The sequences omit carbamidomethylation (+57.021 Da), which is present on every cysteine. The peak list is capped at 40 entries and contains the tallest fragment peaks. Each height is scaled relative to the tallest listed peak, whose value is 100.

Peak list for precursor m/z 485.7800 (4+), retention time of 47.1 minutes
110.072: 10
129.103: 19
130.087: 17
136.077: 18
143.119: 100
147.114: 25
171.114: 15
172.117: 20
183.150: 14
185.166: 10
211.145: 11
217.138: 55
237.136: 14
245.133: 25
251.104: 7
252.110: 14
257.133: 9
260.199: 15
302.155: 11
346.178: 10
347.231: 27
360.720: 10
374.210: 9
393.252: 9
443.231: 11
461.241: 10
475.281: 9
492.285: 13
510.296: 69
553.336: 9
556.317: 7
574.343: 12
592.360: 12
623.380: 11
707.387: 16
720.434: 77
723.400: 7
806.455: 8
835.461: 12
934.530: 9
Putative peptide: GLMLVHNKLVDPLYSIK 90%
Modified residues: none
Neutral mass: 1939.091 Da
Residues whose order the peaks leave open: G1-L2, L4-L9
Peak annotations: Imm-H = 110.072 | y1-H2O = 129.103 | y1-NH3 = 130.087 | Imm-Y = 136.077 | a2 = 143.119 | y1 = 147.114 | b2 = 171.114 | internal PL-CO = 183.150 | internal PL = 211.145 | internal LM-CO = 217.138 | internal VH = 237.136 | internal LM = 245.133 | internal YS = 251.104 | internal HN = 252.110 | y2 = 260.199 | b3 = 302.155 | y3 = 347.231 | y6^2 = 360.720 | internal PLY = 374.210 | internal PLYS = 461.241 | y4-H2O = 492.285 | y4 = 510.296 | b10^2 = 553.336 | y5 = 623.380 | y6 = 720.434 | y7 = 835.461 | y8 = 934.530

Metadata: The sample comes from Homo sapiens. Enzyme used for proteolysis: trypsin. The method of fragmentation was HCD.